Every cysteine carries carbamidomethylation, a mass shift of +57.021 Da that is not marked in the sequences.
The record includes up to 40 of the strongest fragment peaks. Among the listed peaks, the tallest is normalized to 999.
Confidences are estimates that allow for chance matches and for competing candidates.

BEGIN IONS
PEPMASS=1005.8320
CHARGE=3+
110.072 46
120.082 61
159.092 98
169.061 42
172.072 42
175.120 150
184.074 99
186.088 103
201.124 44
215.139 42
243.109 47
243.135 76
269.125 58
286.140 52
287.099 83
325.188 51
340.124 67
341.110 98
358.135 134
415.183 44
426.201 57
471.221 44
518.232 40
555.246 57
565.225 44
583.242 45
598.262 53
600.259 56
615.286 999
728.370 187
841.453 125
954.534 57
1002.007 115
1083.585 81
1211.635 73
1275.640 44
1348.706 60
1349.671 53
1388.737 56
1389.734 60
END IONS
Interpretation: ANGDIEIWNPLNGSWHQELLIPGGNDR
Confidence in the match: 0.99
Also possible: n/a
Modifications: none; Elemental formula: C133H199N39O42; Theoretical neutral mass: 3014.4635 Da; Bond coverage: 15 of 26; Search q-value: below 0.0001; Protein: Wdr1p (NCU00650, Q7SI02); Residues: 49-75; Species: Neurospora crassa; Order not shown by the fragments: A1-N2, I7-N9, P10-W15, G23-D26
Explained peaks:
y6	615.286
y7	728.370
y1	175.120
b4	358.135
y8	841.453
y18^2+	1002.007
b2	186.088
Imm-W	159.092
b4-NH3	341.110
NGD internal	287.099
y10	1083.585
IE internal	243.135
y11	1211.635
b4-H2O	340.124
y12	1348.706
y9	954.534
b6	600.259
y6-NH3	598.262
GDI internal	286.140
NPL internal	325.188
b3	243.109
Imm-H	110.072
b6-NH3	583.242
b5	471.221
GDIE internal	415.183
NG internal	172.072
b2-NH3	169.061
IE-CO internal	215.139
y5	518.232

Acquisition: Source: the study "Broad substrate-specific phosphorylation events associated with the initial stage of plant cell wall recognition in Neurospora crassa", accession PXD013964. Organism(s): Neurospora crassa. Sample conditions: strain: FGSC 2489; genotype: wild type; medium: Vogel's salts, pre-grown on 2% sucrose; treatment: D-xylose; dose: 2 mM; time: 2 minute. Enzyme used for proteolysis: trypsin. Instrument for these spectra: Q Exactive.